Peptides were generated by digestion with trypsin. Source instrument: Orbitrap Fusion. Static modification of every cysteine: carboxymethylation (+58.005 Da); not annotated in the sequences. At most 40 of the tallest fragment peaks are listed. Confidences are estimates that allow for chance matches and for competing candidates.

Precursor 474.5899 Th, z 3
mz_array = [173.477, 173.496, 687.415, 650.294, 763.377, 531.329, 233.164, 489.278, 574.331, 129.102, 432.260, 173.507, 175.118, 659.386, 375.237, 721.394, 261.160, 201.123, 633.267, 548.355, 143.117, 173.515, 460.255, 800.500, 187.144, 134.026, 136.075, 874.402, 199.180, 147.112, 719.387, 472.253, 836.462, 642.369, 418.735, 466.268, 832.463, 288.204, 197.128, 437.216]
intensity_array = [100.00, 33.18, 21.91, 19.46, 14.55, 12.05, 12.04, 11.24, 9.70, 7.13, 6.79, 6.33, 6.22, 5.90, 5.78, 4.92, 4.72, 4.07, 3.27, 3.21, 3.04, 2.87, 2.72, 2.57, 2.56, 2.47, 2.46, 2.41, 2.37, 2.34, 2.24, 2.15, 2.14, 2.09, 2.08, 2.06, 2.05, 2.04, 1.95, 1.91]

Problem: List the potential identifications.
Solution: KFVGVQLCNSLR [almost certain, 99%]

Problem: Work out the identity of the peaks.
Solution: 175.12 = y1+; 288.20 = y2+; 489.28 = y4+; 650.29 = y5+; 763.38 = y6+; 375.24 = b3+; 432.26 = b4+; 531.33 = b5+; 659.39 = b6+; 472.25 = y4-NH3+; 633.27 = y5-NH3+; 874.40 = y7-NH3+; 437.22 = y7-H2O++; 642.37 = b6-NH3+

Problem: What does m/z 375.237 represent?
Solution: The ion observed at m/z 375.237 is b3+. It represents the first 3 residues (KFV), charge 1+.

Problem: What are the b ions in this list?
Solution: b3, b4, b5 and b6.

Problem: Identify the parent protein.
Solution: ABI family member 3 binding protein (ABI3BP, A0A8D1C1Z1), residues 1568 to 1579; the same sequence is also encoded elsewhere (other genes: 11).